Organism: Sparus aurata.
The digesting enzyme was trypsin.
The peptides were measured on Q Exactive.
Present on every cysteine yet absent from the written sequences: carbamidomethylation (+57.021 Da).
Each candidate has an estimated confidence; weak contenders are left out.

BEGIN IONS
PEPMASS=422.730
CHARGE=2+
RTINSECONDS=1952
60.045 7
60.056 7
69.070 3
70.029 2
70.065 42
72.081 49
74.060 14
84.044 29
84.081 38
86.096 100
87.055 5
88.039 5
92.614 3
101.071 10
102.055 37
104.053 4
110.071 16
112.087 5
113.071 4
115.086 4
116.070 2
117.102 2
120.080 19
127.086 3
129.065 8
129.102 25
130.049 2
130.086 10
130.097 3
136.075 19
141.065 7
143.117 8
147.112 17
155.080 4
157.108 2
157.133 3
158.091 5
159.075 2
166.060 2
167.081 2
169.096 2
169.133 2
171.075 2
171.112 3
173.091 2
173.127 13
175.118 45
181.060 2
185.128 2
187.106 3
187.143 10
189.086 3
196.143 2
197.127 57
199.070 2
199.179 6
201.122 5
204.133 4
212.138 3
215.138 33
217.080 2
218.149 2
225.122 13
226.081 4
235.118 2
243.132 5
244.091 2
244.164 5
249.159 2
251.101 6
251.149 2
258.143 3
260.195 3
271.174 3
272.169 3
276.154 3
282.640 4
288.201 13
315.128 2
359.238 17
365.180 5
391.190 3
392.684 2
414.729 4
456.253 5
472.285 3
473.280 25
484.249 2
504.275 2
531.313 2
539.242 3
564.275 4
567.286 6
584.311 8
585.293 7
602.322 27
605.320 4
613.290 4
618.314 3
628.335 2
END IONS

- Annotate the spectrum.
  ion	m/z
imm E-H2O	84.04
imm L/I	86.10
imm N	87.06
a1	102.06
imm R-NH3	112.09
y1-H2O	157.11
y1-NH3	158.09
y1	175.12
a2	215.14
b2-H2O	225.12
b2	243.13
y2-NH3	271.17
y2	288.20
internal ENA	315.13
y3	359.24
y4-NH3	456.25
y4	473.28
b5-H2O	539.24
y5-H2O	584.31
y5-NH3	585.29
y5	602.32

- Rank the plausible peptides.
  1) ELENALR (firm, 98%)

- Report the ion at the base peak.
  At m/z 86.096: imm L/I, corresponding to the immonium ion of leucine or isoleucine.

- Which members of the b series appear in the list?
  b2.

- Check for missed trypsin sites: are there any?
  None present.

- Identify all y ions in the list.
  y1, y2, y3, y4 and y5.